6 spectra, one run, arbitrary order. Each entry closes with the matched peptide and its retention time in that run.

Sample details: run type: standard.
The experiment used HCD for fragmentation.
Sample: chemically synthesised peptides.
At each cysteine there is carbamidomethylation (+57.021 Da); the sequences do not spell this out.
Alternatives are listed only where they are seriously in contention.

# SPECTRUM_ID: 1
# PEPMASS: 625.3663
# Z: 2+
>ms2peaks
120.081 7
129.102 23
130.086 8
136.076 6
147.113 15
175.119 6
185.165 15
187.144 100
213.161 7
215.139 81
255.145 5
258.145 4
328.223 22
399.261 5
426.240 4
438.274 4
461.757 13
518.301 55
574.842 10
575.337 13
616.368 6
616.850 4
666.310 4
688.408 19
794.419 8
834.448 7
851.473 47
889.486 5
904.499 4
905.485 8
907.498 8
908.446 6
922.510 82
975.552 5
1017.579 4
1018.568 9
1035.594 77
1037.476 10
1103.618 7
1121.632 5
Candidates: {"TLLAYLRGSQK": "secure"}
Ions assigned:
147.11 → y1
688.41 → y6
851.47 → y7
426.24 → y7++
922.51 → y8
461.76 → y8++
1035.59 → y9
518.30 → y9++
574.84 → y10++
215.14 → b2
328.22 → b3
399.26 → b4
975.55 → b9
1103.62 → b10
129.10 → y1-H2O
130.09 → y1-NH3
258.15 → y2-NH3
834.45 → y7-NH3
904.50 → y8-H2O
905.49 → y8-NH3
1017.58 → y9-H2O
1018.57 → y9-NH3
187.14 → a2
616.85 → p-NH3++
136.08 → immonium Y
Elution time: 36.0 minutes

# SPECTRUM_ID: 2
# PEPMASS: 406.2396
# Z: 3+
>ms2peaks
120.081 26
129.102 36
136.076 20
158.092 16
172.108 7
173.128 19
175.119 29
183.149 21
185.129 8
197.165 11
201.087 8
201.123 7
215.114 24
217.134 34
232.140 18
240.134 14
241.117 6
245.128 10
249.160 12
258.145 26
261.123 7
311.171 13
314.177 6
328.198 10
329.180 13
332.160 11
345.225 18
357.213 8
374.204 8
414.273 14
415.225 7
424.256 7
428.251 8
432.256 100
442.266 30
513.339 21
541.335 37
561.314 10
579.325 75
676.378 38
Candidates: {"KEALVPFSLGR": "secure"}
Ions assigned:
175.12 → y1
232.14 → y2
345.23 → y3
432.26 → y4
579.33 → y5
676.38 → y6
258.15 → b2
329.18 → b3
442.27 → b4
541.34 → b5
158.09 → y1-NH3
215.11 → y2-NH3
328.20 → y3-NH3
415.23 → y4-NH3
561.31 → y5-H2O
240.13 → b2-H2O
241.12 → b2-NH3
311.17 → b3-H2O
424.26 → b4-H2O
414.27 → a4
513.34 → a5
173.13 → SL-CO internal
185.13 → AL internal
201.09 → EA internal
201.12 → SL internal
217.13 → PF-CO internal
245.13 → PF internal
332.16 → PFS internal
120.08 → immonium F
Elution time: 40.0 minutes

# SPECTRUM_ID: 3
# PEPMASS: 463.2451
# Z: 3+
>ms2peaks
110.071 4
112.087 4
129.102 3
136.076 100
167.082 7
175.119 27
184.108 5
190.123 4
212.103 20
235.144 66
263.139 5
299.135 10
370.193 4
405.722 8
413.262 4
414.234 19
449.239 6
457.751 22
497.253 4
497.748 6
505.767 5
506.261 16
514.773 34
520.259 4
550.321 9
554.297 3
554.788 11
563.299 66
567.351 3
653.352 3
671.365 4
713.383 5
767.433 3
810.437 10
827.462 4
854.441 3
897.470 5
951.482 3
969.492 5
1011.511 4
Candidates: {"YVPNSPYHVRR": "secure"}
Ions assigned:
175.12 → y1
567.35 → y4
827.46 → y6
414.23 → y6++
457.75 → y7++
514.77 → y8++
563.30 → y9++
263.14 → b2
413.26 → y3-NH3
550.32 → y4-NH3
713.38 → y5-NH3
810.44 → y6-NH3
405.72 → y6-NH3++
897.47 → y7-NH3
449.24 → y7-NH3++
1011.51 → y8-NH3
505.77 → y8-H2O++
506.26 → y8-NH3++
554.30 → y9-H2O++
554.79 → y9-NH3++
520.26 → b9-H2O++
235.14 → a2
184.11 → PN-CO internal
212.10 → PN internal
299.14 → PNS internal
497.25 → PYHV internal
653.35 → PYHVR internal
110.07 → immonium H
112.09 → immonium R-NH3
136.08 → immonium Y
Elution time: 18.8 minutes

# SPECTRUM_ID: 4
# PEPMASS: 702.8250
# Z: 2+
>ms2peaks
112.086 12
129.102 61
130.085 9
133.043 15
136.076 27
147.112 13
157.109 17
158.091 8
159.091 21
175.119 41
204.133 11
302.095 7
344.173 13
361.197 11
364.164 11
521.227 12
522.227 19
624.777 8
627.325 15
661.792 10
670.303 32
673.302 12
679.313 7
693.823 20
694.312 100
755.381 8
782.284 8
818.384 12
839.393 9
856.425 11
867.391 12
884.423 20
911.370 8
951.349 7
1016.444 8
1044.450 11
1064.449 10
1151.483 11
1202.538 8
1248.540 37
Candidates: {"RPSSAQQECWR": "secure"}
Ions assigned:
175.12 → y1
361.20 → y2
521.23 → y3
1064.45 → y8
1151.48 → y9
1248.54 → y10
624.78 → y10++
627.33 → b6
755.38 → b7
884.42 → b8
1044.45 → b9
157.11 → y1-H2O
158.09 → y1-NH3
344.17 → y2-NH3
867.39 → b8-NH3
856.43 → a8
693.82 → p-H2O++
694.31 → p-NH3++
112.09 → immonium R-NH3
133.04 → immonium C(cam)
159.09 → immonium W
Elution time: 16.1 minutes

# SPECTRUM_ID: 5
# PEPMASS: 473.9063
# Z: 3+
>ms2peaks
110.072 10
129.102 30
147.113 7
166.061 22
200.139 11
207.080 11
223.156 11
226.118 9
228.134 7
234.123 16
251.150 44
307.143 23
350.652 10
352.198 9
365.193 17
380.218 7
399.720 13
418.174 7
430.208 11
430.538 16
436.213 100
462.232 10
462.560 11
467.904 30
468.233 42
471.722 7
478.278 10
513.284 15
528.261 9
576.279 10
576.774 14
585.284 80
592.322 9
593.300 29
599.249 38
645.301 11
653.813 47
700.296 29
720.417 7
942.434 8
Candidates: {"IHNINKTYECK": "secure"}
Ions assigned:
147.11 → y1
307.14 → y2
599.25 → y4
700.30 → y5
350.65 → y5++
942.43 → y7
471.72 → y7++
528.26 → y8++
585.28 → y9++
653.81 → y10++
436.21 → y10+++
251.15 → b2
365.19 → b3
478.28 → b4
592.32 → b5
720.42 → b6
129.10 → y1-H2O
418.17 → y3-H2O
576.28 → y9-H2O++
576.77 → y9-NH3++
645.30 → y10-NH3++
352.20 → b6-NH3++
223.16 → a2
467.90 → p-H2O+++
468.23 → p-NH3+++
200.14 → NI-CO internal
228.13 → NI internal
110.07 → immonium H
Elution time: 13.6 minutes

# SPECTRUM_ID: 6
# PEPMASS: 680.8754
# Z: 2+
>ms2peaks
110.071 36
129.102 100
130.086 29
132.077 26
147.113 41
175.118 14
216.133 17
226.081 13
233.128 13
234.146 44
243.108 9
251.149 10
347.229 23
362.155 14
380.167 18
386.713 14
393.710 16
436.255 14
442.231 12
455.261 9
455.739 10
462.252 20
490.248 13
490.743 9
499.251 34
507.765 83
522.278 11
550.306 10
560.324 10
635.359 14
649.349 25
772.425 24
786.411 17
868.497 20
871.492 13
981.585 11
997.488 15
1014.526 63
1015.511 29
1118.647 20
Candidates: {"NQHLRHLDLSK": "secure"}
Ions assigned:
147.11 → y1
234.15 → y2
347.23 → y3
462.25 → y4
868.50 → y7
981.59 → y8
1118.65 → y9
243.11 → b2
380.17 → b3
649.35 → b5
786.41 → b6
393.71 → b6++
1014.53 → b8
507.77 → b8++
129.10 → y1-H2O
130.09 → y1-NH3
216.13 → y2-H2O
226.08 → b2-NH3
362.16 → b3-H2O
997.49 → b8-NH3
499.25 → b8-NH3++
251.15 → HL internal
522.28 → RHLD internal
110.07 → immonium H
Elution time: 16.5 minutes